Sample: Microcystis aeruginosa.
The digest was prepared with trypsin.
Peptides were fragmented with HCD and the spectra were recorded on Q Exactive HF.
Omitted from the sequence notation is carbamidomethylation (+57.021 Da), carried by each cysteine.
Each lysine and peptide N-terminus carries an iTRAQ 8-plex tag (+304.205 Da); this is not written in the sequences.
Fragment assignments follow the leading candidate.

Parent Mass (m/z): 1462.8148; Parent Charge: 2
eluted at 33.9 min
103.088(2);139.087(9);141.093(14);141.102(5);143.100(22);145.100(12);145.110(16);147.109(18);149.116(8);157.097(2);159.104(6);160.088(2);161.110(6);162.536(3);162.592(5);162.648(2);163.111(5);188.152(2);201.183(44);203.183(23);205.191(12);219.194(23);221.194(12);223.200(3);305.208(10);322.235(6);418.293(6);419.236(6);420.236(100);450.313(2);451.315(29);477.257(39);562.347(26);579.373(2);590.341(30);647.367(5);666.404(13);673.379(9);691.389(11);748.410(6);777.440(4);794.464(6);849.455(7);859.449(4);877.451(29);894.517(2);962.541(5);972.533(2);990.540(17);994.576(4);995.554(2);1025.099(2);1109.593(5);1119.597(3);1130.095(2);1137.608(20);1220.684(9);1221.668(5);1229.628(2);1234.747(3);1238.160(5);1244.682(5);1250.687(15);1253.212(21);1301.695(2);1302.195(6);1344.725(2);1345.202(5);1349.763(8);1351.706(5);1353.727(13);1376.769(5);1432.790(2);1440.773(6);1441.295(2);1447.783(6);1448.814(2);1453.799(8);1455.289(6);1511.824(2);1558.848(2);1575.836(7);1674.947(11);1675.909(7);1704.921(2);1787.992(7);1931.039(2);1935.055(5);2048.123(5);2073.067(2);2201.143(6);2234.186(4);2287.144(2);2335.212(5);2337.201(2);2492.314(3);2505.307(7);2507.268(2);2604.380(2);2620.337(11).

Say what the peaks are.
451.315 y1 +K, 579.373 y2 +Q, 666.404 y3 +S, 794.464 y4 +Q, 994.576 y6 +TV, 1220.684 y8 +PE, 1376.769 y9 +R, 1674.947 y12 +VQA, 894.517 y13^2+ +I, 420.236 b1 +D, 477.257 b2 +G, 590.341 b3 +I, 691.389 b4 +T, 748.410 b5 +G, 877.451 b6 +E, 990.540 b7 +L, 1137.608 b8 +F, 1250.687 b9 +I, 1349.763 b10 +V, 1931.039 b15, 777.440 y4-NH3, 1558.848 y11-NH3, 1244.682 y20-NH3^2+, 673.379 b4-H2O, 859.449 b6-H2O, 972.533 b7-H2O, 1119.597 b8-H2O, 562.347 a3, 849.455 a6, 962.541 a7, 1453.799 prec-H2O^2+

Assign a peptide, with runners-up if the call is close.
#1 DGITGELFIVQARPETVQSQK: very strong, 99%

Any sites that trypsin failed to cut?
No missed sites.

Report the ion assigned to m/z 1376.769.
m/z 1376.769: y9, the last 9 residues (RPETVQSQK), charge 1+.